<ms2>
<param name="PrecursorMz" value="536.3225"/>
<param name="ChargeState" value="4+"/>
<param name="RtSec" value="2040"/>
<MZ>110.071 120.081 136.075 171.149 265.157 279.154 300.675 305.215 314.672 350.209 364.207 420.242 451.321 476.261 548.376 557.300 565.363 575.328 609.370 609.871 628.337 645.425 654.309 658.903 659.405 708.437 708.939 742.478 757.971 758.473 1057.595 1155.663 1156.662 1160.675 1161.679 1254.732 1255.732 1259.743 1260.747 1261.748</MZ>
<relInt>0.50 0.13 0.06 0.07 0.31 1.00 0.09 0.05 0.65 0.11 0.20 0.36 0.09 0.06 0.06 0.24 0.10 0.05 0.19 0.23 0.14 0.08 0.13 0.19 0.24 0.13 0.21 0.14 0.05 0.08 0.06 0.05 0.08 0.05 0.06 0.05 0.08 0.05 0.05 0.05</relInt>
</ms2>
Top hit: [TMTpro]-DHAVVVGVYRPPPK[TMTpro]
Match confidence: firm, 99%
Modified residues: a TMTpro tag on the N-terminus and a TMTpro tag on K14
Formula: C87[13C]14H162N22[15N]4O24
Precursor mass error: +0.1 ppm
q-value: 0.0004
Taxon: Homo sapiens
Observed mass: 2141.261 Da
Residues whose order the peaks leave open: G7-R10
Assignments: 110.071 -> Imm-H, 136.075 -> Imm-Y, 279.154 -> b2^2, 305.215 -> tag ion, 314.672 -> b3^2, 364.207 -> b4^2, 420.242 -> b1, 451.321 -> y1, 476.261 -> internal GVYR, 548.376 -> y2, 557.300 -> b2, 609.370 -> y8^2, 609.871 -> y8^2 isotope, 628.337 -> b3, 645.425 -> y3, 658.903 -> y9^2, 659.405 -> y9^2 isotope, 708.437 -> y10^2, 708.939 -> y10^2 isotope, 742.478 -> y4, 757.971 -> y11^2, 758.473 -> y11^2 isotope

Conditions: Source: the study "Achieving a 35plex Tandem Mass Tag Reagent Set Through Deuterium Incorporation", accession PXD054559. The material is from Homo sapiens. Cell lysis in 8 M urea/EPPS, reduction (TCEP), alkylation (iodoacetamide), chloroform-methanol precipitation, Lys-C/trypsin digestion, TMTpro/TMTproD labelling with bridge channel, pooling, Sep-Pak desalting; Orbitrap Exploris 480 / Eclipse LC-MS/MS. The sample: material: cells. The protein sample was treated with trypsin for digestion. Fragmented using HCD.